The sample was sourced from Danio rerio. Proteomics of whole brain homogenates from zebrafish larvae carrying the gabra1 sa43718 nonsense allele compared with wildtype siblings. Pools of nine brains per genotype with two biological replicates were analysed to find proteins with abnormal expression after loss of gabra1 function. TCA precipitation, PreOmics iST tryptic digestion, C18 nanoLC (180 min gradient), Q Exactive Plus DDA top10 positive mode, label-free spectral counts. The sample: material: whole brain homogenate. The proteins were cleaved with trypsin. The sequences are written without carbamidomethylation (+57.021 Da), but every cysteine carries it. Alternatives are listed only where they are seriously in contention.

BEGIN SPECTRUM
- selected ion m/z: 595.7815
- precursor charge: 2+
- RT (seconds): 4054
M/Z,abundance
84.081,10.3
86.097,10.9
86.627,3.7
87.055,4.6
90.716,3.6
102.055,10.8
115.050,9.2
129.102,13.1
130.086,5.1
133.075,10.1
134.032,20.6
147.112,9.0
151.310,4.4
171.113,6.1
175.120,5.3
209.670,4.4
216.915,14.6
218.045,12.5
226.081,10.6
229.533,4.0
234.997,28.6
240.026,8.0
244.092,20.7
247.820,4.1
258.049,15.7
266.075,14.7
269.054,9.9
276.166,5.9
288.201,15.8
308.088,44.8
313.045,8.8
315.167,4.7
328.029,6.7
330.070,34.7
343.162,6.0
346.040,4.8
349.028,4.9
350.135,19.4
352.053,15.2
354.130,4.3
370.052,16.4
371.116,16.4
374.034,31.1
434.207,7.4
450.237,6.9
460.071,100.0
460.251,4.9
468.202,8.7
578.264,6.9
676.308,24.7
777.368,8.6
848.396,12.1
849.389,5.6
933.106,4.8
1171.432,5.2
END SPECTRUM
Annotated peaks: Imm-K-NH3 (84.08), a2 (87.06), Imm-E (102.06), b2 (115.05), y1-H2O (129.10), y1-NH3 (130.09), y1 (147.11), b3-H2O (226.08), b3 (244.09), a4 (315.17), b4 (343.16), y6 (676.31), y7 (777.37), y8 (848.40)
Best hit: GGEVATPESSEK (prob. 0.99)
Elemental formula: C48H79N13O22 | Mass error: +1.8 ppm | Matched intensity: 21% | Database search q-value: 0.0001 | Protein's organism: Danio rerio | Neutral mass: 1189.548 Da | Stretches of unproven order: P7-E11